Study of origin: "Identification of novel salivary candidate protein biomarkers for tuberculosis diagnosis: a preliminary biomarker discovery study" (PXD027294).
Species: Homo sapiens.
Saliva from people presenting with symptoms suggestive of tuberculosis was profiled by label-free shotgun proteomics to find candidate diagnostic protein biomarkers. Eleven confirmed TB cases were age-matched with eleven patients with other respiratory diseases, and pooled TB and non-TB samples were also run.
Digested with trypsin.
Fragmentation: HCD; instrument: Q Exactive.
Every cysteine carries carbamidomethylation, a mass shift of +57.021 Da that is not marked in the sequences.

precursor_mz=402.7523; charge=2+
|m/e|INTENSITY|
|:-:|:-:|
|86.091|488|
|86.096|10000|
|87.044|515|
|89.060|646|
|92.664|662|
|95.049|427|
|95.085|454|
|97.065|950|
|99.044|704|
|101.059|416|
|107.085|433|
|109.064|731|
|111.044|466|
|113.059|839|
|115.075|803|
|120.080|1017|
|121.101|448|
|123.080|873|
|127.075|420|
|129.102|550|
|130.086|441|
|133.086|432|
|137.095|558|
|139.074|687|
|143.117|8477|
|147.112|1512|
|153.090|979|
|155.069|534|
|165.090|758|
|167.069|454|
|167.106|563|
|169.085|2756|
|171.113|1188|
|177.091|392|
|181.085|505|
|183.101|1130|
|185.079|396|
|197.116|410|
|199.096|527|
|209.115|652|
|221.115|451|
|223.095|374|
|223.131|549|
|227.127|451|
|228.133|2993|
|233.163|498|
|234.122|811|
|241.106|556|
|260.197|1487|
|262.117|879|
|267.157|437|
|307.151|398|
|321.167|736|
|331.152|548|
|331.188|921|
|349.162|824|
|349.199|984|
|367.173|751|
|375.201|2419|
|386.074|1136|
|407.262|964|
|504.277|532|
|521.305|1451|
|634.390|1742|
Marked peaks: 86.096 -> imm(L/I), 120.080 -> imm(F), 129.102 -> y1-H2O, 130.086 -> y1-NH3, 143.117 -> a2, 147.112 -> y1, 171.113 -> b2, 228.133 -> int. IN, 234.122 -> int. NF-CO, 260.197 -> y2, 262.117 -> int. NF, 375.201 -> int. INF, 407.262 -> y3, 504.277 -> y4-NH3, 521.305 -> y4, 634.390 -> y5
First choice: GLINFIK
Chance of being right: 98%
Lower-ranked matches: -
Molecular formula: C39H65N9O9
Calculated monoisotopic mass: 803.4905 Da
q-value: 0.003
Order not shown by the fragments: G1-L2